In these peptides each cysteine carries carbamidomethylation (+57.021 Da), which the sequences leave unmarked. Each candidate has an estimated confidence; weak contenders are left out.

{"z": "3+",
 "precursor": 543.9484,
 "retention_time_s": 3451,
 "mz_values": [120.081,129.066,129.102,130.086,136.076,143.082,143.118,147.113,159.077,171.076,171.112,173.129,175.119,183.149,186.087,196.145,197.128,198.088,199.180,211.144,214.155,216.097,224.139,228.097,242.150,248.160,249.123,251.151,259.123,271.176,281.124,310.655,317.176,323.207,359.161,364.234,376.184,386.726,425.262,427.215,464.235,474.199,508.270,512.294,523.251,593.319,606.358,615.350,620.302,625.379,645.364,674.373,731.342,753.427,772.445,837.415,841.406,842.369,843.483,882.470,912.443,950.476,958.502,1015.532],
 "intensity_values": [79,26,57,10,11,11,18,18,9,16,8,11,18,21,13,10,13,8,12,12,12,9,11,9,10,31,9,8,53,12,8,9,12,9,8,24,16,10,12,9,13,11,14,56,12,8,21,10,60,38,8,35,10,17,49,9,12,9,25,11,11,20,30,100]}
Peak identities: 120.081 imm(F); 129.102 y1-H2O; 130.086 y1-NH3; 147.113 y1; 199.180 a2; 310.655 y5(2+); 364.234 b3; 376.184 y3; 474.199 int PFND; 523.251 y4; 606.358 b5; 620.302 y5; 731.342 y6-NH3; 753.427 b6; 882.470 b7
Best hit: LIHIEFEQPFNDK, probability 99%
PTMs: none
Molecular formula: C76H112N18O22
Calculated monoisotopic mass: 1628.8199 Da
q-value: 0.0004
Source protein: Phosphoribosylformylglycinamidine synthase (SMACR_03769, A0A8S8ZIR4)
Residues: 115-127
Protein's organism: Sordaria macrospora

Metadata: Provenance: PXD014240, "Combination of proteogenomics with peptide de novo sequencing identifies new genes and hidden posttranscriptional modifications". The material is from Sordaria macrospora. Experimental condition: strain: R19027 (wild type); genotype: wild type; genome: PRJNA391581; material: mycelium; time: 7 days; medium: BMM liquid medium; method: trypsin digestion, pH 8. Enzyme used for proteolysis: trypsin.